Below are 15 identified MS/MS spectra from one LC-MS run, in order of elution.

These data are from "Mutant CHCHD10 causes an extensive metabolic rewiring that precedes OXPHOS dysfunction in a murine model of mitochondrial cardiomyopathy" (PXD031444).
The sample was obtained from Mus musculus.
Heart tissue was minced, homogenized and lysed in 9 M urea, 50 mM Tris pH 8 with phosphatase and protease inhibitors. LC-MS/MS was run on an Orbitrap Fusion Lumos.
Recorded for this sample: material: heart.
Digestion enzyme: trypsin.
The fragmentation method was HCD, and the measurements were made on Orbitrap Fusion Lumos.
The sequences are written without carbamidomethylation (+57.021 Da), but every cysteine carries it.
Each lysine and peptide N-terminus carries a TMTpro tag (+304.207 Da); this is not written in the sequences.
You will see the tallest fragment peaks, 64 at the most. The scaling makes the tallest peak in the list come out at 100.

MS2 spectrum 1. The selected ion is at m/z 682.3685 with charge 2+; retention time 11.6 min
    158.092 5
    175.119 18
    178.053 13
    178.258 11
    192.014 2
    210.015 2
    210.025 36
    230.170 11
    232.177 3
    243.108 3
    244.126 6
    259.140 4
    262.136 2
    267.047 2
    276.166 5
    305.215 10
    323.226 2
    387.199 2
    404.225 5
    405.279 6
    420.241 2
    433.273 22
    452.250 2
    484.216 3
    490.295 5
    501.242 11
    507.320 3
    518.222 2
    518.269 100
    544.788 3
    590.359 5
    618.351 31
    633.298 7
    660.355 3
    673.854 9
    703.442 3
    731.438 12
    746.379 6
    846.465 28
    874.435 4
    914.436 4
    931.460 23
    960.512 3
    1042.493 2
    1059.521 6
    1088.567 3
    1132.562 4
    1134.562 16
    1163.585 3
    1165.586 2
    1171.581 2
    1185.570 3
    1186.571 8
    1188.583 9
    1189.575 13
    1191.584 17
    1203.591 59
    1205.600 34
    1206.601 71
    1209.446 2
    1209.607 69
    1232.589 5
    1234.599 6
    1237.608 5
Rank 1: QGQIDNQTR
Probability: 0.99
Competing matches: none in contention
Fragment matches: 158.092 is y1-17; 175.119 is y1; 243.108 is internal NQ; 259.140 is y2-17; 276.166 is y2; 305.215 is intact tag; 387.199 is y3-17; 404.225 is y3; 405.279 is a1; 433.273 is b1; 490.295 is b2; 501.242 is y4-17; 518.269 is y4; 590.359 is a3; 618.351 is b3; 633.298 is y5; 673.854 is precursor-17^2; 703.442 is a4; 731.438 is b4; 746.379 is y6; 846.465 is b5; 874.435 is y7; 914.436 is y8-17; 931.460 is y8; 960.512 is b6; 1088.567 is b7

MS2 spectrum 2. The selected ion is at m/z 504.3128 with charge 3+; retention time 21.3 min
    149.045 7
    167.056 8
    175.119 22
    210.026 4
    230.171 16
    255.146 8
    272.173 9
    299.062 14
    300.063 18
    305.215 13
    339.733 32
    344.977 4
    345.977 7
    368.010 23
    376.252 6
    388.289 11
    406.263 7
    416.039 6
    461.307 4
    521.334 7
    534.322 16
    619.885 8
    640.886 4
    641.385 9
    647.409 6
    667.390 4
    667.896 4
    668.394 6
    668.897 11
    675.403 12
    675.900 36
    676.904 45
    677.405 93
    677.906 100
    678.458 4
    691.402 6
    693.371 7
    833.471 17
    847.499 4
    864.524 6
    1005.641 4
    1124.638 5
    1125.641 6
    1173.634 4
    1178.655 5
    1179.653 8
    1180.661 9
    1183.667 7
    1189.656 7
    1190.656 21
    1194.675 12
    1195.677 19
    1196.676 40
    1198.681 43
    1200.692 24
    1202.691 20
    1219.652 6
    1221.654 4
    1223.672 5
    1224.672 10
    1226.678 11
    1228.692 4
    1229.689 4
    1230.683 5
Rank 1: TQIADAKR
Probability: 0.90
Competing matches: none in contention
Fragment matches: 175.119 is y1; 305.215 is intact tag; 339.733 is y3^2; 406.263 is b1; 534.322 is b2; 647.409 is b3; 678.458 is y3; 833.471 is b5; 847.499 is y5-17; 864.524 is y5

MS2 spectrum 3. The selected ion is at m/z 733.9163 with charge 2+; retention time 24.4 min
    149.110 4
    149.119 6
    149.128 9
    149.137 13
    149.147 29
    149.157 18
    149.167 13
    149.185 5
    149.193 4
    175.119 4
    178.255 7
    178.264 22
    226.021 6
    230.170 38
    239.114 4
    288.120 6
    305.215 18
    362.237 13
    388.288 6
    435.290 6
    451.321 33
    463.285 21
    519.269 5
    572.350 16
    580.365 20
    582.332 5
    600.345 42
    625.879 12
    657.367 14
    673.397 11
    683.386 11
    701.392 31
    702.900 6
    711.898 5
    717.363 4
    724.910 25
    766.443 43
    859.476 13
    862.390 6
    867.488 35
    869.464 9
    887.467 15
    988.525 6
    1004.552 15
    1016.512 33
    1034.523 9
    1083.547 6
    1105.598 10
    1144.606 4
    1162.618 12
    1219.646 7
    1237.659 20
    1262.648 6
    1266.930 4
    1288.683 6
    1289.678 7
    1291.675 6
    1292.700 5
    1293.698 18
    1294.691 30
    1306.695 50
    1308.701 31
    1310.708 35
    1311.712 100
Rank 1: GTHTWEK
Probability: 0.99
Competing matches: none in contention
Fragment matches: 305.215 is intact tag; 362.237 is b1; 435.290 is a2; 451.321 is y1; 463.285 is b2; 572.350 is a3; 580.365 is y2; 582.332 is b3-18; 600.345 is b3; 673.397 is a4; 683.386 is b4-18; 701.392 is b4; 724.910 is precursor-18^2; 766.443 is y3; 859.476 is a5; 867.488 is y4; 869.464 is b5-18; 887.467 is b5; 988.525 is a6; 1004.552 is y5; 1016.512 is b6; 1105.598 is y6

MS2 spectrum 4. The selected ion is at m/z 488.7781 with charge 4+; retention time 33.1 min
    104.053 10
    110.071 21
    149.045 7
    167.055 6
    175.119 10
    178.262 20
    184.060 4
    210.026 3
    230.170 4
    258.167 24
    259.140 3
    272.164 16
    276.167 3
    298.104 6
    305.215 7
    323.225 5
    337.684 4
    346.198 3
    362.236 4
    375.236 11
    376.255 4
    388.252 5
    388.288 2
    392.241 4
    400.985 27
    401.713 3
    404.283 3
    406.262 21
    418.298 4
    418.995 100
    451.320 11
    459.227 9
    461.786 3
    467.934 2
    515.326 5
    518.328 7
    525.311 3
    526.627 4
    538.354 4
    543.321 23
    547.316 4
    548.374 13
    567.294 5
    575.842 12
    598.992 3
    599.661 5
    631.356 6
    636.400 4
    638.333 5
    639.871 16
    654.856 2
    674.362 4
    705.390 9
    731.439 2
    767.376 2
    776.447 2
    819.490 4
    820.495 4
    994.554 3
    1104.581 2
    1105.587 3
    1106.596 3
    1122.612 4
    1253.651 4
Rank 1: THMQDLKDVTR
Probability: 0.99
Competing matches: none in contention
Fragment matches: 104.053 is imm M; 110.071 is imm H; 175.119 is y1; 259.140 is y2-17; 272.164 is b2^2; 276.167 is y2; 305.215 is intact tag; 337.684 is b3^2; 375.236 is y3; 401.713 is b4^2; 406.262 is b1; 459.227 is b5^2; 461.786 is y5^2; 515.326 is a2; 518.328 is y6^2; 525.311 is b2-18; 526.627 is b8^3; 543.321 is b2; 575.842 is y7^2; 631.356 is y8-17^2; 639.871 is y8^2; 674.362 is b3; 705.390 is y9^2; 776.447 is internal DLKD

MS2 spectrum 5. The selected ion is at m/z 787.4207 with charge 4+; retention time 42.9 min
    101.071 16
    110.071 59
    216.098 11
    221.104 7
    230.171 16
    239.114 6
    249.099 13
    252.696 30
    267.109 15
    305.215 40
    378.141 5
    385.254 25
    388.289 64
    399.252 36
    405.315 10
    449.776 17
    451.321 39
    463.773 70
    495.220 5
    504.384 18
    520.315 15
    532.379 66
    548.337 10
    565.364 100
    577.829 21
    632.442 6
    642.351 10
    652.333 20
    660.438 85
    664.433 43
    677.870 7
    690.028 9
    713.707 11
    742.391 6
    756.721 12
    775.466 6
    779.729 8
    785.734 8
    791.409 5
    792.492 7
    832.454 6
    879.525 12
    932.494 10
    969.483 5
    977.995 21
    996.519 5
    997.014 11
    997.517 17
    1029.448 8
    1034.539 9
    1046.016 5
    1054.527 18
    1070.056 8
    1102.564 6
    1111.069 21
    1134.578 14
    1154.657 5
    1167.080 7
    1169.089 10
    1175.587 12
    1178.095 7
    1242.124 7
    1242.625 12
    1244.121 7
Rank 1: QATEGPCNMPKPGMLDFVNK
Probability: 0.90
Competing matches: none in contention
Fragment matches: 101.071 is imm Q; 305.215 is intact tag; 451.321 is y1; 463.773 is y5^2; 520.315 is y6^2; 548.337 is y2-17; 565.364 is y2; 664.433 is y3; 791.409 is b5; 1046.016 is b14-17^2; 1054.527 is b14^2; 1102.564 is b15-17^2; 1111.069 is b15^2; 1242.124 is b17^2; 1242.625 is b17^2 isotope

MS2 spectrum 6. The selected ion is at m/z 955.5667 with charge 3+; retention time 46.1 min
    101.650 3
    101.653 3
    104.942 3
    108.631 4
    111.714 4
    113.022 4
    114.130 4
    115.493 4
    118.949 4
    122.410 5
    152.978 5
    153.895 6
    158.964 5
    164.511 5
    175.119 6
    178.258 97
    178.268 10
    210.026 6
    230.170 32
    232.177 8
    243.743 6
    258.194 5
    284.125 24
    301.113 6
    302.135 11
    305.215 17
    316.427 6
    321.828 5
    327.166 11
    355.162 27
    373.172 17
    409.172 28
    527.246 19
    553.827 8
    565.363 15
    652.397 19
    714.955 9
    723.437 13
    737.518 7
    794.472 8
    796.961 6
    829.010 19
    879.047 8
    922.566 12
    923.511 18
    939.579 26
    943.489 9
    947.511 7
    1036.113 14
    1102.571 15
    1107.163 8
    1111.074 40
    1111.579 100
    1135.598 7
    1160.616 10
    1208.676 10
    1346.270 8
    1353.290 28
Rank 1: KSDGKIDVSVEAASGGK
Probability: 0.99
Competing matches: none in contention
Fragment matches: 284.125 is internal DVS-18; 302.135 is internal DVS; 305.215 is intact tag; 565.363 is y3; 652.397 is y4; 714.955 is b5^2; 723.437 is y5; 737.518 is b1; 794.472 is y6; 829.010 is b7^2; 922.566 is b3-17; 923.511 is y7; 939.579 is b3; 1036.113 is b11^2; 1107.163 is b13^2; 1208.676 is y10

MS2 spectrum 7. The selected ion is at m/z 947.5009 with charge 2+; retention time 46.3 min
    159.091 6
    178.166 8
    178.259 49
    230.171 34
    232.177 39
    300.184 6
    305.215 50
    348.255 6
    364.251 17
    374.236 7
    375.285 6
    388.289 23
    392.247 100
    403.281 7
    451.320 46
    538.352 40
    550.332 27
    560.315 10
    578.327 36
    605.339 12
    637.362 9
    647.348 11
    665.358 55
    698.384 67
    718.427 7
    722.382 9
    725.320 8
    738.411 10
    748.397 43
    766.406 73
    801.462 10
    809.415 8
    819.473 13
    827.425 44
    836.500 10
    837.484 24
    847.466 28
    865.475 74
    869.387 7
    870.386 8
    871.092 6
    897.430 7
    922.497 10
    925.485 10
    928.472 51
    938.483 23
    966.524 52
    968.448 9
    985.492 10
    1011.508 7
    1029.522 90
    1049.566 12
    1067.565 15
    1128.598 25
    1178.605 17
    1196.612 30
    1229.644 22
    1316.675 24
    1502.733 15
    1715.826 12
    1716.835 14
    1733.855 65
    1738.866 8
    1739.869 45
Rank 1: SWSTVTTECSK
Probability: 0.99
Competing matches: none in contention
Fragment matches: 159.091 is imm W; 305.215 is intact tag; 364.251 is a1; 392.247 is b1; 451.320 is y1; 538.352 is y2; 550.332 is a2; 560.315 is b2-18; 578.327 is b2; 637.362 is a3; 647.348 is b3-18; 665.358 is b3; 698.384 is y3; 738.411 is a4; 748.397 is b4-18; 766.406 is b4; 809.415 is y4-18; 827.425 is y4; 837.484 is a5; 847.466 is b5-18; 865.475 is b5; 928.472 is y5; 966.524 is b6; 1011.508 is y6-18; 1029.522 is y6; 1049.566 is b7-18; 1067.565 is b7; 1128.598 is y7; 1178.605 is b8-18; 1196.612 is b8; 1229.644 is y8; 1316.675 is y9

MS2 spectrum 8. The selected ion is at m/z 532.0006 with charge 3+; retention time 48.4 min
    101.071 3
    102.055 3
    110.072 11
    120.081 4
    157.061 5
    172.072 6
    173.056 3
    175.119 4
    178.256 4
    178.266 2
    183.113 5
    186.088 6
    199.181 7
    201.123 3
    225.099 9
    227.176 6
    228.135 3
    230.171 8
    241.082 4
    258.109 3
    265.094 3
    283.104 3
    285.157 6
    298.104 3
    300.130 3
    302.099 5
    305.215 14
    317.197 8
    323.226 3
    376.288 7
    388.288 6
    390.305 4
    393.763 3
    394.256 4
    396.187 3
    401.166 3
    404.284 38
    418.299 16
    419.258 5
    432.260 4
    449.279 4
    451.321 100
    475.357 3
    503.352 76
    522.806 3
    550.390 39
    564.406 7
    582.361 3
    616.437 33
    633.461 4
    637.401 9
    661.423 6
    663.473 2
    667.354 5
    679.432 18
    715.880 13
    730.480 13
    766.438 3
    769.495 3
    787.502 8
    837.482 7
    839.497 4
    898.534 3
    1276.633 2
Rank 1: VVINGQEVK
Probability: 0.99
Competing matches: none in contention
Fragment matches: 101.071 is imm Q; 102.055 is imm E; 172.072 is internal NG; 186.088 is internal GQ; 228.135 is internal IN; 258.109 is internal QE; 285.157 is internal ING; 300.130 is internal NGQ; 305.215 is intact tag; 376.288 is a1; 404.284 is b1; 451.321 is y1; 475.357 is a2; 503.352 is b2; 550.390 is y2; 616.437 is b3; 661.423 is y3-18; 679.432 is y3; 730.480 is b4; 769.495 is b5-18; 787.502 is b5; 898.534 is b6-17

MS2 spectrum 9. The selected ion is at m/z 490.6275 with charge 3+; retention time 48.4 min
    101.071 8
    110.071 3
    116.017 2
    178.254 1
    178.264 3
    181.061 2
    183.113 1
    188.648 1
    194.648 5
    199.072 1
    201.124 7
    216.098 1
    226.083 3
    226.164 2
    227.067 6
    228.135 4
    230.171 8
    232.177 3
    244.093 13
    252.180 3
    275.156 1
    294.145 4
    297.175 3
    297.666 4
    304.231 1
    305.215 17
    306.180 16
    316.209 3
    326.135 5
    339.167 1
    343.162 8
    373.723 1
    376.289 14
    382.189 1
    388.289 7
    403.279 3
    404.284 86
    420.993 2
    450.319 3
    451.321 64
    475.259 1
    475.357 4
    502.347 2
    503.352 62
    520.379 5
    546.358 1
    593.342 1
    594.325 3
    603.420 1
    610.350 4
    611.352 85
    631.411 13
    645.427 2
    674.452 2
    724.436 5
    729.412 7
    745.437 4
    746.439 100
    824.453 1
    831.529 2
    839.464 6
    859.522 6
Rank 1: VVQDLCK
Probability: 0.99
Competing matches: none in contention
Fragment matches: 101.071 is imm Q; 216.098 is internal QD-28; 226.164 is y1^2; 228.135 is internal VQ; 244.093 is internal QD; 297.666 is y2-17^2; 305.215 is intact tag; 306.180 is y2^2; 343.162 is internal VQD; 376.289 is a1; 404.284 is b1; 451.321 is y1; 475.259 is y5-18^2; 475.357 is a2; 503.352 is b2; 593.342 is y2-18; 594.325 is y2-17; 603.420 is a3; 611.352 is y2; 631.411 is b3; 724.436 is y3; 729.412 is b4-17; 746.439 is b4; 831.529 is a5; 839.464 is y4; 859.522 is b5

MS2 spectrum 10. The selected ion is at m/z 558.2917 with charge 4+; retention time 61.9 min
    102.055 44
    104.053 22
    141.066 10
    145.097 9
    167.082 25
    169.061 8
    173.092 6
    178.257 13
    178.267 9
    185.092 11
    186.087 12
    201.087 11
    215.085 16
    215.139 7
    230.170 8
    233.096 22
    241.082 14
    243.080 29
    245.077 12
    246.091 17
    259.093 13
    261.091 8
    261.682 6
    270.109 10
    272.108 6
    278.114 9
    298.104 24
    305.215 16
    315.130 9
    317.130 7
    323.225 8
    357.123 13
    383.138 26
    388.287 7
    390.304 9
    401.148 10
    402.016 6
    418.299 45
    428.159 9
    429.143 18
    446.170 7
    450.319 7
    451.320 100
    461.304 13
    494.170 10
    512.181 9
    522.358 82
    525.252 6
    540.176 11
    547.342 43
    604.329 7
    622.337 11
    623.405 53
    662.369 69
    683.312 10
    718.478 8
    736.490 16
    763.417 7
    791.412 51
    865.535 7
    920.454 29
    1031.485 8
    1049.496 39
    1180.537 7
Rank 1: LEDEEEMNAELTAK
Probability: 0.99
Competing matches: none in contention
Fragment matches: 102.055 is imm E; 104.053 is imm M; 145.097 is internal TA-28; 173.092 is internal TA; 186.087 is internal NA; 201.087 is internal AE; 215.139 is internal LT; 233.096 is internal EM-28; 241.082 is internal EE-18; 243.080 is internal EM-18; 245.077 is internal ED; 246.091 is internal MN; 259.093 is internal EE; 261.091 is internal EM; 261.682 is y2^2; 305.215 is intact tag; 315.130 is internal NAE; 317.130 is internal MNA; 390.304 is a1; 418.299 is b1; 446.170 is internal EMNA; 451.320 is y1; 522.358 is y2; 547.342 is b2; 623.405 is y3; 662.369 is b3; 718.478 is y4-18; 736.490 is y4; 763.417 is a4; 791.412 is b4; 865.535 is y5; 920.454 is b5; 1031.485 is b6-18; 1049.496 is b6; 1180.537 is b7

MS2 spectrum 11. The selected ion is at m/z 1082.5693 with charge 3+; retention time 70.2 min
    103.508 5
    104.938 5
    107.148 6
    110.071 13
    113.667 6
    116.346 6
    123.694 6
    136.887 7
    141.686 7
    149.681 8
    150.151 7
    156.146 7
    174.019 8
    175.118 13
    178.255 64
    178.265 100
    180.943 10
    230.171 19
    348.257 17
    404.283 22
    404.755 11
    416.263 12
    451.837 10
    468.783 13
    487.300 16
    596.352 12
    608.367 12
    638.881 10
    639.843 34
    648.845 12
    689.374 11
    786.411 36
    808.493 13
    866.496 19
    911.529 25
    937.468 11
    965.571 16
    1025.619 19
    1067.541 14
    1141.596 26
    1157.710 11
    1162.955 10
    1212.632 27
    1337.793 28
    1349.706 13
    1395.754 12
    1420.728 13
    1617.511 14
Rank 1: GPHLVQSDGTVPFWAHAGNAIPSADQIR
Probability: 0.90
Competing matches: none in contention
Fragment matches: 110.071 is imm H; 175.118 is y1; 404.755 is b5^2; 416.263 is y3; 468.783 is b6^2; 596.352 is b3; 639.843 is b10-18^2; 648.845 is b10^2; 689.374 is b11-18^2; 786.411 is y7; 808.493 is b5; 1067.541 is y10-17; 1141.596 is y11; 1212.632 is y12; 1349.706 is y13; 1395.754 is b11; 1420.728 is y14

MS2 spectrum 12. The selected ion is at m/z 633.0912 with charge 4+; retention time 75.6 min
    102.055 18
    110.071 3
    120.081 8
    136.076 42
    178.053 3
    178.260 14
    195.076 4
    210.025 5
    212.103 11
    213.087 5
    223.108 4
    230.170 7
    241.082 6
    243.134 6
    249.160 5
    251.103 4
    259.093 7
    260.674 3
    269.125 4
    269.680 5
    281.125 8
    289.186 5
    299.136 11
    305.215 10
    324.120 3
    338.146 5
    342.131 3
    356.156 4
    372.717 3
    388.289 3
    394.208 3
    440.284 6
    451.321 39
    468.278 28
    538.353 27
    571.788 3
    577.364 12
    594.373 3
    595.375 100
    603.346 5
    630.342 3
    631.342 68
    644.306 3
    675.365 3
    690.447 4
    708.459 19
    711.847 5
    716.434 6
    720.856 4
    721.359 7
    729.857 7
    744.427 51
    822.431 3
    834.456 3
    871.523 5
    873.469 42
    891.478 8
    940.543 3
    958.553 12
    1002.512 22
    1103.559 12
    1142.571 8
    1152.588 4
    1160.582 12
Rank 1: YYLEETGPNSISYLGSK
Probability: 0.99
Competing matches: none in contention
Fragment matches: 102.055 is imm E; 136.076 is imm Y; 212.103 is internal PN; 223.108 is internal SY-28; 241.082 is internal EE-18; 243.134 is internal LE; 251.103 is internal SY; 259.093 is internal EE; 260.674 is y2-18^2; 269.125 is internal GPN; 269.680 is y2^2; 281.125 is internal PNS-18; 289.186 is y3-18^2; 299.136 is internal PNS; 305.215 is intact tag; 356.156 is internal GPNS; 440.284 is a1; 451.321 is y1; 468.278 is b1; 538.353 is y2; 577.364 is y3-18; 595.375 is y3; 603.346 is a2; 631.342 is b2; 690.447 is y4-18; 708.459 is y4; 716.434 is a3; 744.427 is b3; 871.523 is y5; 873.469 is b4; 940.543 is y6-18; 958.553 is y6; 1002.512 is b5; 1103.559 is b6; 1142.571 is b7-18; 1160.582 is b7

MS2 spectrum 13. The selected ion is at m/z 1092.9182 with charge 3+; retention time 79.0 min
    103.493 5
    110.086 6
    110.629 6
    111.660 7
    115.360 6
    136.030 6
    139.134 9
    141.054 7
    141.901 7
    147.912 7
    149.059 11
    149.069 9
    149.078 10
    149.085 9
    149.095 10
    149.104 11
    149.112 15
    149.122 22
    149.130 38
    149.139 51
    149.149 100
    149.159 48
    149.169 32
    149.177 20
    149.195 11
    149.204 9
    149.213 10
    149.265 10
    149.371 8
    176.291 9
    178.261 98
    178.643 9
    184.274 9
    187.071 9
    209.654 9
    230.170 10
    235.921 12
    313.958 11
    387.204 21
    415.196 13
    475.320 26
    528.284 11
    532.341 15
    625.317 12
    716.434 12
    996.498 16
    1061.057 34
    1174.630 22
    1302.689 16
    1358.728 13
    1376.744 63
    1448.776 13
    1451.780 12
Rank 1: GLGPSLTEDQPGPYLAPGLLGSNIHQQGR
Probability: 0.90
Competing matches: none in contention
Fragment matches: 415.196 is internal PGPY; 475.320 is b2; 528.284 is internal PGPYL; 532.341 is b3; 625.317 is y5; 716.434 is b5; 996.498 is y9; 1174.630 is b9; 1302.689 is b10; 1358.728 is y13-18; 1376.744 is y13

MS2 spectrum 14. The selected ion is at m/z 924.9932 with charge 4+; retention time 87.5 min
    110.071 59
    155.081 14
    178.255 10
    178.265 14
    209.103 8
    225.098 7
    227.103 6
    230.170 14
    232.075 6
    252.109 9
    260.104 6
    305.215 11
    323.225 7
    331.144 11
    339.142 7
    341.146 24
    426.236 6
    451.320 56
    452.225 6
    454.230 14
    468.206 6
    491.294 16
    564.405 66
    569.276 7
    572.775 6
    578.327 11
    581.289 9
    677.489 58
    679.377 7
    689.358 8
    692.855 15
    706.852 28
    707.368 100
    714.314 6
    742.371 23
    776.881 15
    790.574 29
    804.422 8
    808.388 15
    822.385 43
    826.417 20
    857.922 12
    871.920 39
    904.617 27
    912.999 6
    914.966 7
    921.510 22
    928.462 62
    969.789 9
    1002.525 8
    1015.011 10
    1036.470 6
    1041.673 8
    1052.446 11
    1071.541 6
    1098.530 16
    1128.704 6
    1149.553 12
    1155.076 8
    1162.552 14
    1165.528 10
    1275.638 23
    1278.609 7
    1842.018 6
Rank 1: WSEPPTCLHACVIPENIMESHNIILK
Probability: 0.90
Competing matches: none in contention
Fragment matches: 110.071 is imm H; 209.103 is internal HA; 225.098 is internal SH; 227.103 is internal EP; 232.075 is internal AC; 252.109 is internal HN; 260.104 is internal CV; 305.215 is intact tag; 331.144 is internal ACV; 339.142 is internal SHN; 341.146 is internal PEN; 451.320 is y1; 452.225 is internal SHNI; 454.230 is internal IPEN; 468.206 is internal HACV; 491.294 is b1; 564.405 is y2; 569.276 is internal PPTCL; 578.327 is b2; 677.489 is y3; 679.377 is a3; 689.358 is b3-18; 706.852 is b9^2; 707.368 is b3; 714.314 is internal PENIME; 742.371 is b10^2; 790.574 is y4; 804.422 is b4; 822.385 is b11^2; 871.920 is b12^2; 904.617 is y5; 912.999 is y13-17^2; 921.510 is y13^2; 928.462 is b13^2; 969.789 is b22^3; 1002.525 is b6; 1041.673 is y6; 1098.530 is b16^2; 1128.704 is y7; 1155.076 is b17^2; 1162.552 is b7; 1275.638 is b8; 1842.018 is y13

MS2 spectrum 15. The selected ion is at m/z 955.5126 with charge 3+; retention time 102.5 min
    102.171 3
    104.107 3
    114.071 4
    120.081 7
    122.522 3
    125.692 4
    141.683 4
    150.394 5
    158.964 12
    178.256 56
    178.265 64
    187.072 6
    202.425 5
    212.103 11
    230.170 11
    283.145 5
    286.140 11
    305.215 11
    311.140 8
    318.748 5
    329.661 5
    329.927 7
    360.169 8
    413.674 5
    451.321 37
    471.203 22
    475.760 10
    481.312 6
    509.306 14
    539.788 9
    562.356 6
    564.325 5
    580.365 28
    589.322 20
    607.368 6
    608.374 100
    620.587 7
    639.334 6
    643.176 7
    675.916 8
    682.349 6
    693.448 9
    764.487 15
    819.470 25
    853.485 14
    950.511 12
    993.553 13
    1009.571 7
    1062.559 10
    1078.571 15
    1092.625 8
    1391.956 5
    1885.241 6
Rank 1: GFVPNMQVEGVFYVNDALEK
Probability: 0.99
Competing matches: none in contention
Fragment matches: 120.081 is imm F; 187.072 is internal EG; 212.103 is internal PN; 283.145 is internal FY-28; 286.140 is internal VEG; 305.215 is intact tag; 311.140 is internal FY; 451.321 is y1; 471.203 is internal PNMQ; 481.312 is a2; 509.306 is b2; 562.356 is y2-18; 580.365 is y2; 608.374 is b3; 693.448 is y3; 764.487 is y4; 819.470 is b5; 950.511 is b6; 993.553 is y6; 1078.571 is b7; 1092.625 is y7